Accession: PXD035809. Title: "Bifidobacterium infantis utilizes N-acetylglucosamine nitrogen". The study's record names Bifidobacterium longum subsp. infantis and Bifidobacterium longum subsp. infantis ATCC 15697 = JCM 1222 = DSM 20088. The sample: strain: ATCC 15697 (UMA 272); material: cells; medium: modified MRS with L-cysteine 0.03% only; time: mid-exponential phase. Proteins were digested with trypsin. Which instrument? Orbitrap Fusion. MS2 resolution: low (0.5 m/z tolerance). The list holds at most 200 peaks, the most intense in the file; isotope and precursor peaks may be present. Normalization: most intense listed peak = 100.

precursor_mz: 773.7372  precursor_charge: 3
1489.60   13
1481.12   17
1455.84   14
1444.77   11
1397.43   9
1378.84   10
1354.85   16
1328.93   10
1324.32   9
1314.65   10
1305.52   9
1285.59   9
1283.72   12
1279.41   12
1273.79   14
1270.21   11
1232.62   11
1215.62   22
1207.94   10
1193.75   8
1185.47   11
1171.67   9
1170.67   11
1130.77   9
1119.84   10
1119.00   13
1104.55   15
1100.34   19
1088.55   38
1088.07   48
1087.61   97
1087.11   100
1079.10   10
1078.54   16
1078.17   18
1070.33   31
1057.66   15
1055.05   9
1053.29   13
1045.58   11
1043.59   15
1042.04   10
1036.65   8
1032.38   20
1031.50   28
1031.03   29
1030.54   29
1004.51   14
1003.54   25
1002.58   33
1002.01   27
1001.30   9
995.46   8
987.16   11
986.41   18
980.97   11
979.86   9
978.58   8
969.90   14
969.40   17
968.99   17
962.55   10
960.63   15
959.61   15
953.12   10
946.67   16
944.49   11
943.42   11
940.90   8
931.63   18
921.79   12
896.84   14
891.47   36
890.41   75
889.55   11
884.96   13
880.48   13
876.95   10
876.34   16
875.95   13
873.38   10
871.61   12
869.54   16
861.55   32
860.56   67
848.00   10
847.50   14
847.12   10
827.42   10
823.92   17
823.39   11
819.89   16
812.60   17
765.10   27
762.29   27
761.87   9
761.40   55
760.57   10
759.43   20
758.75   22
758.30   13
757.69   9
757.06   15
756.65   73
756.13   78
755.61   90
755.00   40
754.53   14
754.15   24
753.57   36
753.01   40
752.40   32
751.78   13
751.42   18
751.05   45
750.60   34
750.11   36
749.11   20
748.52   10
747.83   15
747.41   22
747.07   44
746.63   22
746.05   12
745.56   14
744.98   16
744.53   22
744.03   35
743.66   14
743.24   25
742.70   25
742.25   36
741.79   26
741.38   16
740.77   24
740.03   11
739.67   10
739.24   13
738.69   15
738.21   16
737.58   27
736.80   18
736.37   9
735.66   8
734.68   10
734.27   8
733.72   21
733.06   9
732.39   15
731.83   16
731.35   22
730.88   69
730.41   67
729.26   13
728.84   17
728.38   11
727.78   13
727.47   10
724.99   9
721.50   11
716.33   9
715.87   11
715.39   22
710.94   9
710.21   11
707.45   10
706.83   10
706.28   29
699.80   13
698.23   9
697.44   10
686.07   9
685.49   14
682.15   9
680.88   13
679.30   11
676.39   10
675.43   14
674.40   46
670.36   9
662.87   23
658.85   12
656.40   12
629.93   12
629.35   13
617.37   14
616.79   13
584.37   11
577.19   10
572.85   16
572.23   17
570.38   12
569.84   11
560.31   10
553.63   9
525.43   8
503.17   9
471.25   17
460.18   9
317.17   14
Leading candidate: AMLQDM(ox)AILTGAQVVSDELGLK (0.80); AM(ox)LQDMAILTGAQVVSDELGLK (0.20)
Positional isomers that this scan does not fully resolve.
Species: Bifidobacterium longum | Neutral mass: 2318.190 Da
Labelled peaks for the leading candidate: 317.17 y3 | 616.79 b12²⁺ | 656.40 y6-H2O | 658.85 y13²⁺ | 674.40 y6 | 675.43 y6 iso1 | 680.88 b13²⁺ | 706.28 b6 | 715.39 y14²⁺ | 730.41 b14²⁺ | 761.40 y7 | 823.39 b16²⁺ | 860.56 y8 | 861.55 y8 iso1 | 890.41 b8 | 891.47 b8 iso1 | 959.61 y9 | 1002.58 y19²⁺ | 1030.54 b20²⁺ | 1087.11 b21²⁺ | 1087.61 y10 | 1104.55 b10 | 1215.62 y12 | 1232.62 b12